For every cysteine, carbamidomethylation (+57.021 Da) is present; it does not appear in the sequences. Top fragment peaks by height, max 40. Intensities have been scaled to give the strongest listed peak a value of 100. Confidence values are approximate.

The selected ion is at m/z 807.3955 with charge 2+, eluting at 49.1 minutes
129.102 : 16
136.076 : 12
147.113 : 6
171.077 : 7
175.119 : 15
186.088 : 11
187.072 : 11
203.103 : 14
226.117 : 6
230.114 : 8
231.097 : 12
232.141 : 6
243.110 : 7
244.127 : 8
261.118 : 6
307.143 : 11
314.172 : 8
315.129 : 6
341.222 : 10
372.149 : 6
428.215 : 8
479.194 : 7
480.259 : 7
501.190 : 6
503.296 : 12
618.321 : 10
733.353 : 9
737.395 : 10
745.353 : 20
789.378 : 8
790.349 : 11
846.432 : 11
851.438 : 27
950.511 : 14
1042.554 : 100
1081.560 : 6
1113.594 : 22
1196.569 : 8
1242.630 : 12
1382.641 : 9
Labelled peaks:
y1	175.119
int(GQ)	186.088
b2	187.072
y2	232.141
int(GQE)	315.129
b4	372.149
b5	501.190
y5	503.296
y6	618.321
y7	733.353
y8	846.432
y10	1042.554
y11	1113.594
y12	1242.630
b14	1382.641
ID: ADGQEAPVLDDATVGR
Posterior probability: 0.99
Competing matches: none in contention
Formula: C66H108N20O27
Theoretical neutral mass: 1612.7693 Da
Precursor error: +4.4 ppm
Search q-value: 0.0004
Measured neutral mass: 1612.776 Da
Order taken from the database: A1-D2, G3-Q4, P7-V8, A12-V14

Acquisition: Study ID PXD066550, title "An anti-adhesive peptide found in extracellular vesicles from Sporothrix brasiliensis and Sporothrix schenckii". This one is from Sporothrix sp. Peptides were produced with trypsin as the protease. Instrument = Orbitrap Exploris 480; fragmentation = HCD.